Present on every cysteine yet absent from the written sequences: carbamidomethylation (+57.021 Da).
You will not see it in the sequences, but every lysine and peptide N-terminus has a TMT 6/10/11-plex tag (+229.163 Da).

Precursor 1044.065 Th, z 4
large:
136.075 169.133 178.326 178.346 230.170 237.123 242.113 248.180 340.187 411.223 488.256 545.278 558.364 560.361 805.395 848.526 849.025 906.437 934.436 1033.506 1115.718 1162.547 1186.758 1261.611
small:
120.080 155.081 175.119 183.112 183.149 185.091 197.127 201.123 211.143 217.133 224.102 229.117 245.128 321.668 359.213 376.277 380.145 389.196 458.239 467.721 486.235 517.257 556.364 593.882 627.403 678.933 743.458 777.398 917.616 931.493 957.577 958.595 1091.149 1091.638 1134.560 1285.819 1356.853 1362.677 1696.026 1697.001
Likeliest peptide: EEGPYEVEVTYDGVPVPGSPFPLEAVAPTKPSK - 99%
Modified residues: only the fixed ones
Molecular formula: C184[13C]12H301N38[15N]3O58
Calculated monoisotopic mass: 4172.2178 Da
Bonds covered: 19 of 32
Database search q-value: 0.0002
Protein match: Filamin-A (FLNA, P21333)
Protein positions: 1037-1069
Neutral mass: 4172.231 Da
Order not fixed by the main ion series: P4-Y5, Y11-V16, P17-F21, P22-L23, P28-T29, P31-S32
Fragment annotation: 120.080 (imm F), 136.075 (imm Y), 155.081 (GP internal), 169.133 (VP-CO internal), 183.112 (VT-H2O internal), 183.149 (PL-CO internal), 185.091 (SP internal), 197.127 (VP internal), 201.123 (VT internal), 211.143 (PL internal), 217.133 (PF-CO internal), 224.102 (PGS-H2O internal), 229.117 (EV internal), 230.170 (intact tag), 242.113 (PGS internal), 245.128 (PF internal), 340.187 (PLE internal), 359.213 (b1+), 376.277 (y1+), 380.145 (TYD internal), 411.223 (PLEA internal), 486.235 (PGSPF internal), 488.256 (b2+), 545.278 (b3+), 556.364 (PTK internal), 558.364 (y6++), 560.361 (y3+), 593.882 (y7++), 627.403 (APTK internal), 678.933 (y9++), 743.458 (y10++), 777.398 (a5+), 805.395 (b5+), 848.526 (y12++), 849.025 (y12++ 13C), 906.437 (a6+), 917.616 (y4+), 934.436 (b6+), 1033.506 (b7+), 1091.149 (y17++), 1115.718 (y6+), 1134.560 (a8+), 1162.547 (b8+), 1186.758 (y7+), 1261.611 (b9+), 1285.819 (y8+), 1356.853 (y9+), 1362.677 (b10+), 1696.026 (y12+)

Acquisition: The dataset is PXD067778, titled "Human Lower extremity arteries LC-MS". Organism: Homo sapiens. Recorded for this sample: material: lower extremity artery. Proteins were cut into peptides with trypsin. Fragmentation was carried out by HCD, with TripleTOF 5600 as the instrument.